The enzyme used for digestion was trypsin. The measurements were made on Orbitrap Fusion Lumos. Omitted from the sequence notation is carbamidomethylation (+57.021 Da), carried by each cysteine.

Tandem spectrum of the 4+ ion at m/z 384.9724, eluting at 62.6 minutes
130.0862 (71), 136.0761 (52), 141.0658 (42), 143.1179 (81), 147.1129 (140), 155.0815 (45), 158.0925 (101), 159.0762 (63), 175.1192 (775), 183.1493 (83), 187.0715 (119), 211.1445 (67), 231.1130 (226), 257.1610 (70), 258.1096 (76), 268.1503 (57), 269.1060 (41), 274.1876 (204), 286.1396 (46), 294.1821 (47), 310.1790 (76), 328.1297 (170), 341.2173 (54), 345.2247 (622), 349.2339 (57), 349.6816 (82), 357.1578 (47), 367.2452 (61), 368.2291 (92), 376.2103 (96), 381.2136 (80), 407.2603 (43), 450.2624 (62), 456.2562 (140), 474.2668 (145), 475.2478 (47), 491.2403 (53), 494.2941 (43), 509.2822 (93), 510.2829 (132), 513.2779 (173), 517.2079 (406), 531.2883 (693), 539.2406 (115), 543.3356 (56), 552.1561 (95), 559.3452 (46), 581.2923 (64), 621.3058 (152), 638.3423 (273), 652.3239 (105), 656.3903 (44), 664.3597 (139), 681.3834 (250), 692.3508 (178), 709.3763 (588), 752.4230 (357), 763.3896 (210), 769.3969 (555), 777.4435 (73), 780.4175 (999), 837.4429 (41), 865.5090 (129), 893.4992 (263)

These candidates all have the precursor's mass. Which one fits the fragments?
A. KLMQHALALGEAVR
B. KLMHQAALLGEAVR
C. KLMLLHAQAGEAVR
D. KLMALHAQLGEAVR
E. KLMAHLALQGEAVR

Choice B, KLMHQAALLGEAVR.

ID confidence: 0.99
Peak annotations: 175.12 y1 | 274.19 y2 | 345.22 y3 | 474.27 y4 | 531.29 y5 | 450.26 y9(2+) | 510.28 b4 | 638.34 b5 | 709.38 b6 | 780.42 b7 | 893.50 b8 | 158.09 y1-17 | 257.16 y2-17 | 456.26 y4-18 | 513.28 y5-18 | 692.35 b6-17 | 763.39 b7-17 | 681.38 a6 | 752.42 a7 | 865.51 a8 | 159.08 internal GE-28 | 187.07 internal GE | 258.11 internal GEA | 269.11 internal MH